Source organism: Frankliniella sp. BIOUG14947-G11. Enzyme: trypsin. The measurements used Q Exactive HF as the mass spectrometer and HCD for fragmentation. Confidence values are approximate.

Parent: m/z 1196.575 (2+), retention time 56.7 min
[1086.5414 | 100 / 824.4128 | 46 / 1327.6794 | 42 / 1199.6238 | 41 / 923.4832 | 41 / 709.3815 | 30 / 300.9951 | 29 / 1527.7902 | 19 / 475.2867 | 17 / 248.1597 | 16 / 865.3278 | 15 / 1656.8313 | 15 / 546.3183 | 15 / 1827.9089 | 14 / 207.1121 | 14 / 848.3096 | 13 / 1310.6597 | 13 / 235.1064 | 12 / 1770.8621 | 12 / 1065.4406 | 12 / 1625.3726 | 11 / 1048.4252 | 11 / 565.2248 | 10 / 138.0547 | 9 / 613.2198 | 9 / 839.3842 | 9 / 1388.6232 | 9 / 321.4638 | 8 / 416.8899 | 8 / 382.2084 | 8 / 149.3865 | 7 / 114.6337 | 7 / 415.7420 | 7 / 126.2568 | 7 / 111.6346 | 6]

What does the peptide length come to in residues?
The peptide is 20 residues long.

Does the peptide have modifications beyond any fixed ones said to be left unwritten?
Yes. On the peptide: lactylation on K9.

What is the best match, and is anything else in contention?
SFENSGNEK[Lactyl]QIYVDYANITK
Reliability: 0.90

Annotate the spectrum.
248.1597 = y2; 475.2867 = y4; 546.3183 = y5; 709.3815 = y6; 824.4128 = y7; 923.4832 = y8; 1086.5414 = y9; 1199.6238 = y10; 1327.6794 = y11; 1527.7902 = y12; 1656.8313 = y13; 1770.8621 = y14; 1827.9089 = y15; 235.1064 = b2; 565.2248 = b5; 865.3278 = b8; 1065.4406 = b9; 1310.6597 = y11-NH3; 848.3096 = b8-NH3; 1048.4252 = b9-NH3; 207.1121 = a2

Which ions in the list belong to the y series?
y2, y4, y5, y6, y7, y8, y9, y10, y11, y12, y13, y14 and y15.

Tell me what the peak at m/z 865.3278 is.
m/z 865.3278 is labelled b8, which refers to the first 8 residues (SFENSGNE), charge 1+.

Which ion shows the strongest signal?
The ion at m/z 1086.5414 is y9, corresponding to the last 9 residues (YVDYANITK), charge 1+.